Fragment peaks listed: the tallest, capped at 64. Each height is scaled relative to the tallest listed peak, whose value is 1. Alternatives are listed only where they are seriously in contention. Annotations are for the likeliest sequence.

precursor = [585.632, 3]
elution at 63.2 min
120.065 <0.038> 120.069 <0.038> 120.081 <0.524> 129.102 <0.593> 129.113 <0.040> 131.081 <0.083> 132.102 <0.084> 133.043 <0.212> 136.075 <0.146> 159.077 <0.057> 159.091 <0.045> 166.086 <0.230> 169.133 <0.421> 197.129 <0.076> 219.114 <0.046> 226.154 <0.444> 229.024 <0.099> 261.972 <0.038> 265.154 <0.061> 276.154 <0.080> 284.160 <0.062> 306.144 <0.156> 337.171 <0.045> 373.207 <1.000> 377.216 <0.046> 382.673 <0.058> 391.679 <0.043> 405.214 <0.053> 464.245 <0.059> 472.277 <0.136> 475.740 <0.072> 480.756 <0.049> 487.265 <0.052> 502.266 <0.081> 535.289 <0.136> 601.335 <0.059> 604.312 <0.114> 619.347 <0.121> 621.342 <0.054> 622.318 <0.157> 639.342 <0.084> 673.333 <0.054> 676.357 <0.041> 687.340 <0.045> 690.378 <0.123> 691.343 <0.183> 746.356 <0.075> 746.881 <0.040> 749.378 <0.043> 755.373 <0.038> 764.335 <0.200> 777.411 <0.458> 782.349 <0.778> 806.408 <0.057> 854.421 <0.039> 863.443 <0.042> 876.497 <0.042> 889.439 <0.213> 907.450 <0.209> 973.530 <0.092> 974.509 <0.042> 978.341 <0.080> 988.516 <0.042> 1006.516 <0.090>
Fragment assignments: 120.08 is immonium F; 131.08 is int(AS-CO); 133.04 is immonium C(cam); 159.08 is int(AS); 169.13 is int(PV-CO); 197.13 is int(PV); 219.11 is int(AF); 226.15 is int(PK); 276.15 is y2; 284.16 is int(PVS); 306.14 is int(SAF); 373.21 is y3; 382.67 is b7-H2O^2+; 391.68 is b7^2+; 405.21 is int(VSAF); 464.25 is b4; 472.28 is y4; 487.27 is y9^2+; 502.27 is int(PVSAF); 535.29 is b5; 601.34 is y5-H2O; 604.31 is b6-H2O; 619.35 is y5; 622.32 is b6; 690.38 is y6; 764.34 is b7-H2O; 777.41 is y7; 782.35 is b7; 876.50 is y8; 973.53 is y9
Match: KSFTASC[Carbamidomethyl]PVSAFVPKE
Assignment confidence: 99%
Modified residues: carbamidomethylation on C7; Chemical formula: C79H123N19O24S; Calculated monoisotopic mass: 1753.8709 Da; Matched intensity: 66%; Cleavages seen: 11 of 15; Protein: Oxaloacetate tautomerase FAHD1, mitochondrial (FAHD1, Q6P587); Protein's organism: Homo sapiens; Residues whose order the peaks leave open: K1-T4, K15-E16

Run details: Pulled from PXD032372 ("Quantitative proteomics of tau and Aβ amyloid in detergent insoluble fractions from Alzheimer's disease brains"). Origin (species): Homo sapiens. Enzymatic digestion was performed using Lys-N. Instrument = Orbitrap Eclipse; fragmentation = HCD.